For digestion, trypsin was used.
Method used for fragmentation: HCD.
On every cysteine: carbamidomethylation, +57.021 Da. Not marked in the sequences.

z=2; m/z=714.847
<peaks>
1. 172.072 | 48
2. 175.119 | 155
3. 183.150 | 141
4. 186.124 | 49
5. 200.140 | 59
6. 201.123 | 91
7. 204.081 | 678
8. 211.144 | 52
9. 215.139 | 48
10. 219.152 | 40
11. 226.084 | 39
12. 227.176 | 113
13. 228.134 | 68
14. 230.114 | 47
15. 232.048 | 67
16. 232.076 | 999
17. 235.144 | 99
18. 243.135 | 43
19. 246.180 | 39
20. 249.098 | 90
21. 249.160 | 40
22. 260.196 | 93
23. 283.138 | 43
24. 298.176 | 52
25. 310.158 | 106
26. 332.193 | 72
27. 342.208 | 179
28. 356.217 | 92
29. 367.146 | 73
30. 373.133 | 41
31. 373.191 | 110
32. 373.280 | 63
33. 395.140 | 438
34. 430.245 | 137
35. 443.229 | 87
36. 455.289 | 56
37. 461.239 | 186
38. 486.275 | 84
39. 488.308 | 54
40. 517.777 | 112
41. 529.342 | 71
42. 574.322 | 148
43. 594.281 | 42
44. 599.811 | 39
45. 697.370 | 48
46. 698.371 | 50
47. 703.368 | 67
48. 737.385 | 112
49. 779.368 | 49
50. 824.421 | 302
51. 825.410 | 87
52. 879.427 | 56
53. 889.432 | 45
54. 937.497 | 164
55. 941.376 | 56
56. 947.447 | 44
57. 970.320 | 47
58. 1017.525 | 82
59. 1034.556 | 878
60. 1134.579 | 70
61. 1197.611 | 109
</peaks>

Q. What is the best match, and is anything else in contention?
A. CAYPLSYIENAK (confidence 0.99)

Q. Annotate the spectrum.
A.
ion	m/z
internal PL-CO	183.150
y2-H2O	200.140
y2-NH3	201.123
a2	204.081
internal PL	211.144
internal IE-CO	215.139
b2	232.076
internal IE	243.135
internal PLS	298.176
y3	332.193
a3	367.146
b3	395.140
y4-H2O	443.229
y4	461.239
y9²⁺	517.777
y5	574.322
internal PLSYIE	703.368
y6	737.385
y7	824.421
y8	937.497
y9-NH3	1017.525
y9	1034.556
y10	1197.611

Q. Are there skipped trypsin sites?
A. Zero.

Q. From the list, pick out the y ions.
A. y3, y4, y5, y6, y7, y8, y9 and y10.

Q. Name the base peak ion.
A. m/z: 232.076 | Ion: b2 | Description: the first 2 residues (CA), charge 1+